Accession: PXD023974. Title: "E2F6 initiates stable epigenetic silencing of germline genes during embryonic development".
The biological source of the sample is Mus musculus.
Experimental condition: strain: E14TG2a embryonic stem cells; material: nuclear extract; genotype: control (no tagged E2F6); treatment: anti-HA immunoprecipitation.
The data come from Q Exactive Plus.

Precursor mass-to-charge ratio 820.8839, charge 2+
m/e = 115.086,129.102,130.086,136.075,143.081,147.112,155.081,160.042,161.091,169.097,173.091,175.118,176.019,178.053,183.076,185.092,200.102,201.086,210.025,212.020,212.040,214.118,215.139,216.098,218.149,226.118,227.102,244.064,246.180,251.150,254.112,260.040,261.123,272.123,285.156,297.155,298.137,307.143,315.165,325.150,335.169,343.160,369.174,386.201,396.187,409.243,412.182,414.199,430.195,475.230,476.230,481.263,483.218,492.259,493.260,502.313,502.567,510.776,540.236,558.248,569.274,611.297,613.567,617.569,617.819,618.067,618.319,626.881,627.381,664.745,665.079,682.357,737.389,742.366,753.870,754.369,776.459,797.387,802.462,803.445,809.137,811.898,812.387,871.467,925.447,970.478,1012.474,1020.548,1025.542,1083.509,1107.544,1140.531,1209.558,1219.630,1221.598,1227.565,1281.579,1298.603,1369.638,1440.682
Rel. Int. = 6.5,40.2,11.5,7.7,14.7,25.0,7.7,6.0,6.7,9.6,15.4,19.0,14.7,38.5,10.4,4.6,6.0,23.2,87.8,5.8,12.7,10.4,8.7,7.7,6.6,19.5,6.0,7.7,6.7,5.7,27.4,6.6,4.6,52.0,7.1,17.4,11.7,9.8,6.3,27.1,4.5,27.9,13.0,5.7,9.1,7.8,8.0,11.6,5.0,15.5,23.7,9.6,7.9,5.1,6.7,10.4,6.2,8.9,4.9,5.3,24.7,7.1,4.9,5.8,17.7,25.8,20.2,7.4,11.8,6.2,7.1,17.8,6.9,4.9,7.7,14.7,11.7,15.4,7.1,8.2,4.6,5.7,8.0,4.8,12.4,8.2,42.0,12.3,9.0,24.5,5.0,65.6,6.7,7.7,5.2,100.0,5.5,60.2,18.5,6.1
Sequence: EAAAASGASQDLC[+57.0215]YVK, 99%
Modified residues: carbamidomethylation on C13
Chemical formula: C68H109N19O26S
Monoisotopic mass: 1639.7512 Da
Precursor error: +1.3 ppm
Matched intensity: 53%
Cleavages seen: 14 of 15
Taxon: Mus musculus
Measured neutral mass: 1639.753 Da
Ions assigned: 1227.565 [y11], 1140.531 [y10], 1298.603 [y12], 272.123 [b3], 1012.474 [y8], 129.102 [y1-H2O], 343.160 [b4], 254.112 [b3-H2O], 325.150 [b4-H2O], 147.112 [y1], 569.274 [y4], 1083.509 [y9], 201.086 [b2], 1369.638 [y13], 682.357 [y5], 797.387 [y6], 173.091 [a2], 143.081 [internal AA], 925.447 [y7], 414.199 [b5], 130.086 [y1-NH3], 214.118 [internal AAA], 183.076 [b2-H2O], 396.187 [b5-H2O], 483.218 [b6-H2O], 409.243 [y3], 136.075 [Y immonium], 216.098 [internal SQ], 285.156 [internal AAAA], 246.180 [y2], 1209.558 [y11-H2O], 115.086 [internal AA-CO], 315.165 [a4], 1440.682 [y14], 386.201 [a5], 1281.579 [y12-NH3], 558.248 [b7], 540.236 [b7-H2O]